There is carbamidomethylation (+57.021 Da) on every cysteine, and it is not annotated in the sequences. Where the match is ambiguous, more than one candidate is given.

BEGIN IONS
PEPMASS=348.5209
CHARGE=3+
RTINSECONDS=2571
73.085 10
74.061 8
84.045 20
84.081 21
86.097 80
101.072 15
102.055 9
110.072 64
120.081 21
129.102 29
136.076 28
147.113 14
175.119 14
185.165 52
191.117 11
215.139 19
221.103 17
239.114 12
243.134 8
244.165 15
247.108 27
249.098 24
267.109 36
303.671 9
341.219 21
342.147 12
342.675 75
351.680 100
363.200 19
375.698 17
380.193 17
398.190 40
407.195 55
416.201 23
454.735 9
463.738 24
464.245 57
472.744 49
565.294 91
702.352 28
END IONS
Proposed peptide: VLEHTTTSR
Confidence: 0.99
Elemental formula: C43H74N14O16
Calculated mass: 1042.5407 Da
Share of listed intensity explained: 75%
Bond coverage: 7 of 8
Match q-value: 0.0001
What each peak is: 175.119 y_1 | 363.200 y_3 | 464.245 y_4 | 565.294 y_5 | 702.352 y_6 | 351.680 y_6(2+) | 416.201 y_7(2+) | 472.744 y_8(2+) | 342.675 y_6-18(2+) | 407.195 y_7-18(2+) | 463.738 y_8-18(2+) | 185.165 a_2 | 215.139 int(LE-28) | 221.103 int(HT-18) | 239.114 int(HT) | 243.134 int(LE) | 249.098 int(EH-18) | 267.109 int(EH) | 380.193 int(LEH) | 74.061 imm. T | 84.045 imm. E-18 | 86.097 imm. L/I | 102.055 imm. E | 110.072 imm. H

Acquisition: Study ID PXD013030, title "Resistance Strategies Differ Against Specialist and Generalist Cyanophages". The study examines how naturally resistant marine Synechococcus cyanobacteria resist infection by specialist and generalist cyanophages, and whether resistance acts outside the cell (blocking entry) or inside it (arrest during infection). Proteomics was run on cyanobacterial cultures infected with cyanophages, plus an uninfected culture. Sample details: organism: Synechococcus; treatment: uninfected. Protease for the digest: trypsin. Precursors were fragmented using HCD; instrument: Q Exactive.